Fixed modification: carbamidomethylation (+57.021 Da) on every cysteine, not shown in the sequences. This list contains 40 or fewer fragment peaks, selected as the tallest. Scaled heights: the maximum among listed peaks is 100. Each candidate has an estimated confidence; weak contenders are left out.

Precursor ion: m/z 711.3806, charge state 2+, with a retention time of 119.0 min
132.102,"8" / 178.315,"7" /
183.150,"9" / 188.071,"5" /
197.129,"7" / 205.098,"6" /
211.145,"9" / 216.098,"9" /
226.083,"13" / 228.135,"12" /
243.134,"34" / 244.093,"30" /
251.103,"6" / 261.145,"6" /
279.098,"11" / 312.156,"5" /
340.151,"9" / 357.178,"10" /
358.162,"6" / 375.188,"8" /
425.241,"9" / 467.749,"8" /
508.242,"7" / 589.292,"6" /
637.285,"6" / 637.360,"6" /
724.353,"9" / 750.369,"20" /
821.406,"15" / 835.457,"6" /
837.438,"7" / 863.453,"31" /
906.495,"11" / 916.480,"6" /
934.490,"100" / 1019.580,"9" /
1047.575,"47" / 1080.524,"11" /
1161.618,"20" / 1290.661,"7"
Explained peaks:
132.10  y1
261.15  y2
375.19  y3
211.15  b2
750.37  b7
863.45  b8
934.49  b9
1047.58  b10
1161.62  b11
1290.66  b12
243.13  y2-H2O
357.18  y3-H2O
358.16  y3-NH3
916.48  b9-H2O
183.15  a2
835.46  a8
906.50  a9
1019.58  a10
216.10  int. NE-CO
226.08  int. NE-H2O
228.14  int. LN
244.09  int. NE
508.24  int. PPPSE
637.29  int. PPPSEE
Proposed sequence: LPPPSEELALNEL
Conf.: near certain
Elemental formula: C64H104N14O22
Monoisotopic mass: 1420.7450 Da
Precursor mass error: +1.2 ppm
Cleavages seen: 7 of 12
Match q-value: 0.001
Measured neutral mass: 1420.747 Da

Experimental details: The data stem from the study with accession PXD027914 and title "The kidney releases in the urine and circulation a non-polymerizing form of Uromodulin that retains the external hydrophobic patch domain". Sample organism: Homo sapiens. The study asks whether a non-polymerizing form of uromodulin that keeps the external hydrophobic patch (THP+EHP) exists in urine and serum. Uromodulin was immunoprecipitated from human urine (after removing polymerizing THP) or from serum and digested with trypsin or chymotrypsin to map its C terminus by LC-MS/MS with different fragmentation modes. Sample conditions: method: Orbitrap Fusion Lumos, chymotrypsin digest, EThcD. enzyme=chymotrypsin. The fragmentation method was HCD.